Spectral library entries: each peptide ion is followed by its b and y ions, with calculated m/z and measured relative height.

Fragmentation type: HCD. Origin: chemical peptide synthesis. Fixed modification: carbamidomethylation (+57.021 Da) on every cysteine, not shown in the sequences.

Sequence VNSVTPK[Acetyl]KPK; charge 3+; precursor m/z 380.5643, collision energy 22
214.119	17	b2
244.166	5	y2
301.151	9	b3
320.213	23	y5^2
370.737	31	y6^2
372.261	4	y3
400.219	2	b4
420.271	6	y7^2
463.787	65	y8^2
520.809	100	y9^2
542.366	3	y4
639.419	50	y5
740.466	32	y6
839.535	5	y7

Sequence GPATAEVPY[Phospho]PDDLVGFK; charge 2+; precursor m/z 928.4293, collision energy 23
147.113	2	y1
327.166	2	b4
351.203	3	y3
398.203	5	b5
527.246	11	b6
615.776	8	y10^2
626.314	39	b7
890.462	3	y8
966.397	2	b9
1230.544	100	y10
1329.613	20	y11
1458.655	6	y12
1529.692	2	y13

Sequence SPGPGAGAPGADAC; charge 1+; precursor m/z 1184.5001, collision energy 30
179.048	2	y1
467.225	5	b6
493.171	1	y5
524.246	4	b7
590.224	100	y6
595.283	25	b8
661.261	10	y7
692.336	2	b9
718.282	4	y8
749.358	3	b10
789.320	2	y9
820.395	4	b11
935.422	5	b12
943.394	13	y11
1000.415	15	y12
1006.459	3	b13
1097.468	6	y13

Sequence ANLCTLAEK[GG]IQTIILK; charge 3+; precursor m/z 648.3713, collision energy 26
147.113	10	y1
186.087	60	b2
187.144	1	y3^2
260.197	11	y2
299.171	27	b3
358.239	4	y6^2
373.281	11	y3
414.781	3	y7^2
459.202	5	b4
486.365	6	y4
535.850	16	y8^2
558.279	6	b9^2
560.250	3	b5
587.413	21	y5
600.372	13	y9^2
614.821	3	b10^2
635.890	32	y10^2
673.334	6	b6
678.851	2	b11^2
692.432	20	y11^2
715.471	42	y6
729.375	2	b12^2
742.956	51	y12^2
785.917	3	b13^2
822.971	99	y13^2
828.555	23	y7
842.459	2	b14^2
873.413	6	b8
879.513	100	y14^2
936.535	8	y15^2
1070.693	4	y8
1115.551	5	b9
1199.736	5	y9
1228.635	2	b10
1270.773	5	y10

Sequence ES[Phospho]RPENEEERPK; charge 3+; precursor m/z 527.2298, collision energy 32
147.113	14	y1
244.166	12	y2
265.158	14	y4^2
394.201	18	y6^2
400.267	12	y3
451.222	21	y7^2
529.309	100	y4
564.270	22	y9^2
642.321	16	y10^2
658.352	71	y5
787.394	27	y6

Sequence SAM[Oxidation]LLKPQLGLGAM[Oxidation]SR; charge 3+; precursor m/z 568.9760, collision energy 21
159.076	16	b2
269.126	5	y5^2
306.112	27	b3
325.668	14	y6^2
354.179	5	y7^2
409.186	5	y3
410.721	8	y8^2
419.196	24	b4
443.247	5	b8^2
480.223	16	y4
499.789	11	b9^2
523.277	24	y10^2
528.299	30	b10^2
532.280	35	b5
537.245	100	y5
584.842	19	b11^2
587.324	46	y11^2
613.352	8	b12^2
643.866	70	y12^2
650.329	22	y6
660.375	3	b6
700.408	100	y13^2
707.350	43	y7
773.926	62	y14^2
820.435	5	y8
885.486	11	b8
998.570	8	b9
1045.546	5	y10
1055.592	19	b10

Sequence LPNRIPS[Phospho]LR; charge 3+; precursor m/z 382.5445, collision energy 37
175.119	100	y1
211.144	9	b2
288.203	28	y2
481.288	22	b4

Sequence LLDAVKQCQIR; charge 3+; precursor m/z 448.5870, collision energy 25
175.119	1	y1
227.175	7	b2
342.202	1	b3
416.727	8	y6^2
466.261	6	y7^2
501.779	12	y8^2
559.293	100	y9^2
576.292	3	y4
615.835	29	y10^2
704.351	7	y5
832.446	5	y6

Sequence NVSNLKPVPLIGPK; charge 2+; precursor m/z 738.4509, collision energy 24
214.119	17	b2
244.166	8	y2
301.151	3	b3
301.187	19	y3
414.271	5	y4
415.194	11	b4
474.816	2	y9^2
528.278	35	b5
588.379	8	y11^2
624.408	11	y6
631.895	48	y12^2
656.373	6	b6
681.429	6	y13^2
723.476	1	y7
820.529	100	y8
852.494	4	b8
948.624	27	y9
1061.708	8	y10
1175.751	10	y11
1232.736	5	b12
1262.783	10	y12

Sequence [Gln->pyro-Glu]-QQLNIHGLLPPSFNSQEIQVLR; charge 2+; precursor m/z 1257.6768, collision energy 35
175.119	4	y1
240.098	5	b2
288.203	2	y2
353.182	8	b3
387.271	1	y3
467.225	15	b4
515.330	2	y4
580.309	14	b5
628.414	5	y5
717.368	23	b6
757.902	7	y13^2
774.389	37	b7
887.473	44	b8
968.026	3	y17^2
972.547	8	y8
1000.557	35	b9
1086.590	2	y9
1233.659	3	y10
1320.691	4	y11
1417.743	12	y12
1514.796	100	y13
1627.880	12	y14
1740.964	4	y15
1797.986	14	y16
1935.045	3	y17